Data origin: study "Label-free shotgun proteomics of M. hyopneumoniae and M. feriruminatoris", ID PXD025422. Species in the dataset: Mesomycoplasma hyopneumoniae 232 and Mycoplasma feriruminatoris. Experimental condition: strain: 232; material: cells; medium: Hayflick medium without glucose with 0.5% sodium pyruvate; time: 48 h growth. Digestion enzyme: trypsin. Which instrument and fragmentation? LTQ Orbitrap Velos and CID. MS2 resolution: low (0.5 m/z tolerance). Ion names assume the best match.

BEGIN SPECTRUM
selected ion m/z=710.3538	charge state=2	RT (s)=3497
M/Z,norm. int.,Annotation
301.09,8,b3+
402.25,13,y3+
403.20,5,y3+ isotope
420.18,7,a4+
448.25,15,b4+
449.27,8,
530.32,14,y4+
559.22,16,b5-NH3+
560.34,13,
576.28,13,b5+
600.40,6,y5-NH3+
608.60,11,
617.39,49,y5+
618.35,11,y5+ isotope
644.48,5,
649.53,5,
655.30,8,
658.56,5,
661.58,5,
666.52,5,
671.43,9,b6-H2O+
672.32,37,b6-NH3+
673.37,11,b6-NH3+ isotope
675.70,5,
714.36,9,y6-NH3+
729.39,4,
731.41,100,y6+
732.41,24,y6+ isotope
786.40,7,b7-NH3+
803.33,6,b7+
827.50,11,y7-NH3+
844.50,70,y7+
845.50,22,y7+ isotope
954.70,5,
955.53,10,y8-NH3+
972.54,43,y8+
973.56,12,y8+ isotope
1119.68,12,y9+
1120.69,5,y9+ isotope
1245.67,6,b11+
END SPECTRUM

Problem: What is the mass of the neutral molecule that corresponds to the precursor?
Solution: 1418.693 Da, obtained as 2 × (m/z − 1.00728).

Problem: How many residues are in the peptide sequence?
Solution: Number of residues: 12.

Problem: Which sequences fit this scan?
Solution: DANFQINSQNLR (99%)

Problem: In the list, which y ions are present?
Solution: y3, y4, y5, y6, y7, y8 and y9.